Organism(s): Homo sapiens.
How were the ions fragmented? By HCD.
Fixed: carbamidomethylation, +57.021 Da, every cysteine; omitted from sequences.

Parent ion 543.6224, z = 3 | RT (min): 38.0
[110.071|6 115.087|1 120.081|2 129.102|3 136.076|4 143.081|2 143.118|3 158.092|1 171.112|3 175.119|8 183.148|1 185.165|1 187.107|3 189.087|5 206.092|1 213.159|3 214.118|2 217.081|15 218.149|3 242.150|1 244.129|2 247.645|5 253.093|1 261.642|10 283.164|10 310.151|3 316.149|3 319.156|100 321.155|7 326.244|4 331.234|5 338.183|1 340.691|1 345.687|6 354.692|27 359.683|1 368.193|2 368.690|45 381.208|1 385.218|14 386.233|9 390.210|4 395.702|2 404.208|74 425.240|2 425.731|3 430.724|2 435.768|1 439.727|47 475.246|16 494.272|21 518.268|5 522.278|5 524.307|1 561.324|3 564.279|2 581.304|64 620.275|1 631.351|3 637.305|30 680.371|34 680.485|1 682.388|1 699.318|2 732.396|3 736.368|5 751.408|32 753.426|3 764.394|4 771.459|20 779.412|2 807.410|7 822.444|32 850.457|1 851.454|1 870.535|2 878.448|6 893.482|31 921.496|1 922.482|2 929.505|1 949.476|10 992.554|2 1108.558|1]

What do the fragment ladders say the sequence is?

The precursor's neutral mass is 1627.845 Da, given m/z 543.6224 and charge 3+.

y fragments, read from the C-terminus, starting with one water and one proton (19.018):
y1 175.119: +156.101 = R
y2 338.183: +163.064 = Y
y ion 494.272: +156.089 = tentatively R, or G + V, order unknown
y ion 581.304: +87.032 = S
y ion 680.371: +99.067 = V
y ion 751.408: +71.037 = A
y ion 822.444: +71.036 = A
y ion 893.482: +71.038 = A
y ion 992.554: +99.072 = V
From the last y ion up to MH+: 636.30 = residues not identified by this step

With a proton (1.007) as the starting point, the b ladder from the N-terminus reads:
b ion 385.218: +384.211 = residues not identified by this step
b ion 522.278: +137.060 = H
b ion 637.305: +115.027 = D
b ion 736.368: +99.063 = V
b ion 807.410: +71.042 = A
b ion 878.448: +71.038 = A
b ion 949.476: +71.028 = A

Reading, N- to C-terminus: [gap 384.211]HDVAAAVS[gap 156.089]YR (unresolved stretches are given as masses).

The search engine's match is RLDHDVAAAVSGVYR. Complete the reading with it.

384.211 = RLD (calculated 384.212)
156.089 = GV (calculated 156.090)
The whole peptide comes to 1627.843 Da, against 1627.845 measured.

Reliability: 99%
Identified fragments: 110.071 immonium H; 115.087 internal AA-CO; 136.076 immonium Y; 143.081 internal AA; 143.118 internal VA-CO; 158.092 y1-NH3; 171.112 internal VA; 175.119 y1; 187.107 internal VS; 214.118 internal AAA; 242.150 internal VAA; 244.129 internal VSG; 253.093 internal DH; 261.642 b4++; 310.151 b5-H2O++; 319.156 b5++; 321.155 y2-NH3; 338.183 y2; 340.691 y6++; 359.683 b6-H2O++; 368.193 b3-NH3; 368.690 b6++; 385.218 b3; 404.208 b7++; 430.724 b8-H2O++; 439.727 b8++; 475.246 b9++; 494.272 y4; 522.278 b4; 564.279 y5-NH3; 581.304 y5; 620.275 b5-NH3; 637.305 b5; 680.371 y6; 736.368 b6; 751.408 y7; 779.412 a7; 807.410 b7; 822.444 y8; 850.457 a8; 851.454 a8 isotope; 878.448 b8; 893.482 y9; 949.476 b9; 992.554 y10